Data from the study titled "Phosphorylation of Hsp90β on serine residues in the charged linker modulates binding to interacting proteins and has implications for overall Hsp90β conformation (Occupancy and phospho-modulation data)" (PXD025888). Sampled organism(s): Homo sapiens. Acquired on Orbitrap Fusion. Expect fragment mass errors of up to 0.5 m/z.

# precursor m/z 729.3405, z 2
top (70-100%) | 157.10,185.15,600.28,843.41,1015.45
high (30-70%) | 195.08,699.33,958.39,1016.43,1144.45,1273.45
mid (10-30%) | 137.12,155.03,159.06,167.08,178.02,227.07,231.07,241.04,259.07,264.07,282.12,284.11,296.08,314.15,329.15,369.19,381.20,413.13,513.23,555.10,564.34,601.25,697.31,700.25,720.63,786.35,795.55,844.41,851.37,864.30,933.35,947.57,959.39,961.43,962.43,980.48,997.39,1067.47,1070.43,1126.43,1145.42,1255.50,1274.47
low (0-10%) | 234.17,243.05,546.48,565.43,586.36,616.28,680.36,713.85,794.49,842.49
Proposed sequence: ALEEGDGSVSGSSPR(+10.01) - 99%
Modified residues: a heavy SILAC label on R15
Calculated mass: 1456.6669 Da
Backbone bonds with an ion: 11 of 14
From protein: Formin-binding protein 4 (FNBP4, Q8N3X1)
Order not fixed by the main ion series: A1-L2, G11-S12, P14-R15
Peak assignments: 157.10 (a2), 167.08 (b2-H2O or y1-H2O), 185.15 (y1 or b2), 264.07 (y2-H2O), 282.12 (y2), 296.08 (b3-H2O), 314.15 (b3), 369.19 (y3), 513.23 (y5), 600.28 (y6), 601.25 (y6 M+1), 699.33 (y7), 700.25 (y7 M+1), 786.35 (y8), 843.41 (y9), 844.41 (y9 M+1), 958.39 (y10), 959.39 (y10 M+1), 997.39 (y11-H2O), 1015.45 (y11), 1016.43 (y11 M+1), 1126.43 (y12-H2O), 1144.45 (y12), 1145.42 (y12 M+1), 1255.50 (b14-H2O or y13-H2O), 1273.45 (y13), 1274.47 (y13 M+1)